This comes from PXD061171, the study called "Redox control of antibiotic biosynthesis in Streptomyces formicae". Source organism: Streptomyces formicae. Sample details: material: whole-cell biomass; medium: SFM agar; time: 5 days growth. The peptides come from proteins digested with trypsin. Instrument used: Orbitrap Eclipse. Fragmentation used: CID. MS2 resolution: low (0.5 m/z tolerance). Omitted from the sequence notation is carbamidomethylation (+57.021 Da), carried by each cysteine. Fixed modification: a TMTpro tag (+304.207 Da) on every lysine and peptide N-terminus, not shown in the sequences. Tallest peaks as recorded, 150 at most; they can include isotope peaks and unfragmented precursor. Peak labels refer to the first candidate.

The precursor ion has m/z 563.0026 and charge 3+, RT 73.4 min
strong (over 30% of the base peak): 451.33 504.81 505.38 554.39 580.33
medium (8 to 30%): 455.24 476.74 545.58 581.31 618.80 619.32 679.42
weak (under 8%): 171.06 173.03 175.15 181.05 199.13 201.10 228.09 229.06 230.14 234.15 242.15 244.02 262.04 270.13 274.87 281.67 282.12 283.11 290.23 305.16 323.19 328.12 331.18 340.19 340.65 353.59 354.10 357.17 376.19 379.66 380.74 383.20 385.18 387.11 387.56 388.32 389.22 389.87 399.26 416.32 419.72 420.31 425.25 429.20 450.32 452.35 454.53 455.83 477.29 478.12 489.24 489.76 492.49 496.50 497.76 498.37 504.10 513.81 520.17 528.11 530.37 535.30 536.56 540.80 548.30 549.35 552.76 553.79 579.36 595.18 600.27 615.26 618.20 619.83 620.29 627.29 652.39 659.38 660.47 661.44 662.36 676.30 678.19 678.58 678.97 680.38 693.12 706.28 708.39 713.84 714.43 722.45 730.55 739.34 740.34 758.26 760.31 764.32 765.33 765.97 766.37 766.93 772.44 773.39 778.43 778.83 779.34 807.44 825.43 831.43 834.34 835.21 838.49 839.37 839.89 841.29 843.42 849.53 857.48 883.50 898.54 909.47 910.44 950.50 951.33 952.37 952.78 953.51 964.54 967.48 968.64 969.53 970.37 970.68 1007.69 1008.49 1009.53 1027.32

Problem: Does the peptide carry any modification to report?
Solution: None to report.

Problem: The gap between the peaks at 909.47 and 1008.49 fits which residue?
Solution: The difference is 99.02, which corresponds to valine (V), residue mass 99.07.

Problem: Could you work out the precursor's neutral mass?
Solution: Take the m/z, subtract 1.00728, multiply what remains by 3, and you get 1685.986 Da.

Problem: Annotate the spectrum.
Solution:
  340.19 y3++
  389.87 y4++
  419.72 b5++
  425.25 y5++
  451.33 y1
  452.35 y1 isotope
  455.24 b6++
  504.81 b7++
  545.58 b8-H2O++
  552.76 y8++
  554.39 b8++
  580.33 y2
  581.31 y2 isotope
  618.80 b9++
  661.44 y3-H2O
  662.36 y3-H2O isotope
  679.42 y3
  680.38 y3 isotope
  838.49 b5
  839.37 b5 isotope
  909.47 b6
  910.44 b6 isotope
  1008.49 b7
  1009.53 b7 isotope

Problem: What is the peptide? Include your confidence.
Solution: YDGVVAVVEK (confident)